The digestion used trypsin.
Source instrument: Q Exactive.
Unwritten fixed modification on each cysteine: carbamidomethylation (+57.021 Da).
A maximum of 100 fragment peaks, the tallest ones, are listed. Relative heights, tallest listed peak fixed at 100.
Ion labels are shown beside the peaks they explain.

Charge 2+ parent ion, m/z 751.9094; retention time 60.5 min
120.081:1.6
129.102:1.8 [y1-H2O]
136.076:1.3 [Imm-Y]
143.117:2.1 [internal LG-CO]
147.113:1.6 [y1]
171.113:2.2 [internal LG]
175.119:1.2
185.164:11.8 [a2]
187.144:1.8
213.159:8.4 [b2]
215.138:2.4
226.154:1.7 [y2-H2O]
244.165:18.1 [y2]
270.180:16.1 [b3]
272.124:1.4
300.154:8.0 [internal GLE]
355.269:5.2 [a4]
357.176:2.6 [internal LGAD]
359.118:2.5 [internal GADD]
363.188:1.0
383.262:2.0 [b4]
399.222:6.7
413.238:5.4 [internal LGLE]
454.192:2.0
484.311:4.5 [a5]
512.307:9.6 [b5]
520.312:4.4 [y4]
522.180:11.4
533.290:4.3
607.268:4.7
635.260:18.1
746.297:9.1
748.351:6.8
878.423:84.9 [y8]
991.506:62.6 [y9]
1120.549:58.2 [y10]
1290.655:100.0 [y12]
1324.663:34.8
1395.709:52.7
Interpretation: VLGLELGADDYLPK - 85%
Modifications: none
Chemical formula: C69H111N15O22
Precursor mass error: +1.0 ppm
Matched intensity: 72%
Backbone bonds with an ion: 8 of 13
Precursor neutral mass: 1501.804 Da
Order not fixed by the main ion series: V1-L2, G7-D10, Y11-L12